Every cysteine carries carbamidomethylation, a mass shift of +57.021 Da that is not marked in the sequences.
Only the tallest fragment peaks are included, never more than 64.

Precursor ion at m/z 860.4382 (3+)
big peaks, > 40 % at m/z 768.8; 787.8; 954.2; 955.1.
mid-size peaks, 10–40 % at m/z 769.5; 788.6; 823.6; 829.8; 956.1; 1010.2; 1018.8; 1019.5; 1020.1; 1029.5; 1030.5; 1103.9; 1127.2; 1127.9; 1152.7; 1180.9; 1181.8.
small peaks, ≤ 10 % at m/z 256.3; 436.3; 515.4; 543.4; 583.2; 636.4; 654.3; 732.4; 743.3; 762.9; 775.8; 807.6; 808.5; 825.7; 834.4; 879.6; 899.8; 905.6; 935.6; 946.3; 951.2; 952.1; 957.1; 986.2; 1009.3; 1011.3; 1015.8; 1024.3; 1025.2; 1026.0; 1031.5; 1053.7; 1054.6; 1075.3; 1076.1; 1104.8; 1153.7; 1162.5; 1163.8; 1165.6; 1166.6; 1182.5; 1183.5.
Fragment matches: 256.3 y2; 543.4 b6; 654.3 b7-H2O; 732.4 y6; 768.8 y21+++; 769.5 b8; 787.8 y22+++; 954.2 y17++; 1010.2 y18-H2O++; 1019.5 y18++; 1029.5 y9; 1030.5 y9 M+1; 1103.9 y20++; 1152.7 y21++; 1165.6 y10; 1166.6 y10 M+1; 1180.9 y22++; 1182.5 b12-H2O; 1183.5 b12-H2O M+1
Top candidate: AFGPGLEPTGCIVDK[Label:13C(6)15N(2)]PAEFTIDAR[Label:13C(6)15N(4)] (confidence 0.99)
Modified residues: a heavy SILAC label on K15 and a heavy SILAC label on R24
Explained intensity: 44%
Bonds covered: 10 of 23
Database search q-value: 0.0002
Source protein: Filamin-C (FLNC, Q14315)
Protein positions: 672-695
Species: Homo sapiens
Precursor neutral mass: 2578.293 Da
Order not fixed by the main ion series: A1-F2, G5-L6, T9-D14, P16-E18, F19-D22, A23-R24

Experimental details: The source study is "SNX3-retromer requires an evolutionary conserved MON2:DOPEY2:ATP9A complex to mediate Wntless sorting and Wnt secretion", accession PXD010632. Organism: Homo sapiens. Enzyme used for proteolysis: trypsin. The mass spectrometer used was LTQ Orbitrap Velos, with CID as the fragmentation method. Low-resolution MS/MS; allow 0.5 m/z on fragment masses.